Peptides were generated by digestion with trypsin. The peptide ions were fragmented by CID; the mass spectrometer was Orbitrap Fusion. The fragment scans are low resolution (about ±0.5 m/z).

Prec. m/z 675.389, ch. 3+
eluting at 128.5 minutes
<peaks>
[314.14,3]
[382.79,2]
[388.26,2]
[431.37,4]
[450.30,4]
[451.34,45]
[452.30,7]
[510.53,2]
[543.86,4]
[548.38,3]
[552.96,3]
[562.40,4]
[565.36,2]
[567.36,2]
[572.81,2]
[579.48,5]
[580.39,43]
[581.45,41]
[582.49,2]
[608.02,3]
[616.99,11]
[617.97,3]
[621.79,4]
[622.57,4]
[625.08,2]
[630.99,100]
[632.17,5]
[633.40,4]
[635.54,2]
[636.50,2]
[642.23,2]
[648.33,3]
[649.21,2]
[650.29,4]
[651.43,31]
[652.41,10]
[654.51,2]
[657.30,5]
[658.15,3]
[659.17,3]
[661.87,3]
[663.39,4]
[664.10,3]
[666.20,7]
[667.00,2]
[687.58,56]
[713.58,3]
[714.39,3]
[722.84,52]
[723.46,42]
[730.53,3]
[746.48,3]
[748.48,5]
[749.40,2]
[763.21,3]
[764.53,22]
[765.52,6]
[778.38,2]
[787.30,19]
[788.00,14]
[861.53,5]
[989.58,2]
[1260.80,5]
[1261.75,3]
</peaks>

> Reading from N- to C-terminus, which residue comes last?
The residue is lysine (K).

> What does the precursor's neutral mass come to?
The calculation (m/z − 1.00728) × 3 returns 2023.145 Da.

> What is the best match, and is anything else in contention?
[TMTpro]-GDASLLQDGVLAEK[TMTpro]
ID confidence: confident
Other candidates: -

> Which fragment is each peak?
382.79 = y4 2+; 451.34 = y1; 452.30 = y1 M+1; 543.86 = b8-H2O 2+; 548.38 = b3; 552.96 = b8 2+; 562.40 = y2-H2O; 580.39 = y2; 630.99 = b10 2+; 651.43 = y3; 652.41 = y3 M+1; 687.58 = b11 2+; 722.84 = b12 2+; 746.48 = y4-H2O; 748.48 = b5; 749.40 = b5 M+1; 764.53 = y4; 787.30 = b13 2+; 861.53 = b6; 989.58 = b7; 1260.80 = b10; 1261.75 = b10 M+1